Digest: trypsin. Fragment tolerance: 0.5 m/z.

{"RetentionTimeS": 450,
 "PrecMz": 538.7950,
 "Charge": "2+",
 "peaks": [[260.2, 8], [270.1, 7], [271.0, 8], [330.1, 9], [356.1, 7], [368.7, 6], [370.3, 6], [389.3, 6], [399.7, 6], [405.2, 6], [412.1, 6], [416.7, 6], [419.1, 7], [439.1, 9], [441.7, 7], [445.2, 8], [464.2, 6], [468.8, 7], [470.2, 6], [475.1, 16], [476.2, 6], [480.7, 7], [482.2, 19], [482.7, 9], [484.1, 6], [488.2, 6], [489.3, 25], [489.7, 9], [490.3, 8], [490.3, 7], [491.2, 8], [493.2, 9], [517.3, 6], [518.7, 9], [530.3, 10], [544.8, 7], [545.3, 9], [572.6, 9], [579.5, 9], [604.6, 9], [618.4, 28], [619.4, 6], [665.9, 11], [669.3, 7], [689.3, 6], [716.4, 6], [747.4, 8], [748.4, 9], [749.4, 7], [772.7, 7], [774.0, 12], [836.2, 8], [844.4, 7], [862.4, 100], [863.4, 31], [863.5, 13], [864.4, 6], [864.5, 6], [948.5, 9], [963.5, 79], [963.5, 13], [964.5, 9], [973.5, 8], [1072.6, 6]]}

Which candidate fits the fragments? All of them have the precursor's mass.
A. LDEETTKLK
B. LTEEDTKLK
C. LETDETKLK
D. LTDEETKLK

It is D, LTDEETKLK.

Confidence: secure
Ions assigned:
260.2,y2
330.1,b3
370.3,y3-H2O
482.2,y8^2
489.3,y4
618.4,y5
619.4,y5 isotope
689.3,b6
747.4,y6
844.4,y7-H2O
862.4,y7
863.4,y7 isotope
963.5,y8